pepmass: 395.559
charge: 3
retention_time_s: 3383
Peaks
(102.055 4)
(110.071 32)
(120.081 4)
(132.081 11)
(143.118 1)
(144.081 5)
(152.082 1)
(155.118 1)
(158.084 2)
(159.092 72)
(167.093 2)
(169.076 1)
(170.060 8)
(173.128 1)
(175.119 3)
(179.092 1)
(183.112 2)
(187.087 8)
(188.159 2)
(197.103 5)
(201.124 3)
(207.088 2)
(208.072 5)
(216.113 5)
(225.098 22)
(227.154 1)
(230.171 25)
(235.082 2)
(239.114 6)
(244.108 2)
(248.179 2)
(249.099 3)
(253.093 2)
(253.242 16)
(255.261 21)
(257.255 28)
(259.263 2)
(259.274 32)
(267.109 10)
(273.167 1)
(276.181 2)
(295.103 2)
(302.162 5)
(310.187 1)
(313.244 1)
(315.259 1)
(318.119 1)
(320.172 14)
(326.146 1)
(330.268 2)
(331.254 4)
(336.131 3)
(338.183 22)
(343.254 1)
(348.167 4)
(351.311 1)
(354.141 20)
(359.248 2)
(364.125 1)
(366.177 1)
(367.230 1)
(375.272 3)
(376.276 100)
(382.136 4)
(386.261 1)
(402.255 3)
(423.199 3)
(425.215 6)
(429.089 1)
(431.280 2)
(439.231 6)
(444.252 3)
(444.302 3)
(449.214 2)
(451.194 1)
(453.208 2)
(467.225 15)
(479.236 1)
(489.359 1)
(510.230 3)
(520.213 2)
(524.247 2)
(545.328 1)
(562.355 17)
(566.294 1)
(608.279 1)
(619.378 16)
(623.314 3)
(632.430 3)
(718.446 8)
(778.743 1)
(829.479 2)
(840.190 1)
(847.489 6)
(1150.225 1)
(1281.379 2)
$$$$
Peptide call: LSHEVGWK[+229.1629]
Probability correct: 99%
Next best: none in contention
Mods: a TMT 6/10/11-plex tag on K8 | Formula: C52[13C]4H86N13[15N]O14 | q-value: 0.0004 | Protein: Large ribosomal subunit protein uL13 (MGAL_10B071448, A0A8B6G7J5) | Location: 142-149 | Organism: Mytilus galloprovincialis | Observed mass: 1183.655 Da | Stretches of unproven order: L1-S2
Fragment ions: 376.276 (y_1) | 159.092 (imm(W)) | 110.071 (imm(H)) | 230.171 (cleaved tag) | 225.098 (SH internal) | 338.183 (b_3) | 354.141 (SHE internal) | 562.355 (y_2) | 619.378 (y_3) | 467.225 (b_4) | 320.172 (b_3-H2O) | 267.109 (HE internal) | 718.446 (y_4) | 439.231 (a_4) | 847.489 (y_5) | 239.114 (HE-CO internal) | 197.103 (SH-CO internal) | 216.113 (GW-CO internal) | 102.055 (imm(E)) | 348.167 (HEV-H2O internal) | 423.199 (HEVG internal) | 336.131 (SHE-H2O internal) | 249.099 (HE-H2O internal) | 201.124 (b_2) | 623.314 (b_6) | 207.088 (SH-H2O internal) | 449.214 (b_4-H2O) | 829.479 (y_5-H2O) | 359.248 (y_1-NH3) | 183.112 (b_2-H2O) | 244.108 (GW internal) | 453.208 (SHEV internal) | 366.177 (HEV internal) | 173.128 (a_2) | 566.294 (b_5) | 273.167 (y_2-NH3²⁺) | 545.328 (y_2-NH3)

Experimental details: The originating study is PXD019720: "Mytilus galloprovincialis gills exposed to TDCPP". The sample was taken from Mytilus galloprovincialis. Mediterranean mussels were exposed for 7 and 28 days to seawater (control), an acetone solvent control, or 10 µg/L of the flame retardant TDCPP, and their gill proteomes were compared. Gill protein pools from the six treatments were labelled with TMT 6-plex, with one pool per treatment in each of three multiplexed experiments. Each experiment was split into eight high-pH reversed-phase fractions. The peptides result from digestion with trypsin. Instrument for these spectra: LTQ Orbitrap Elite.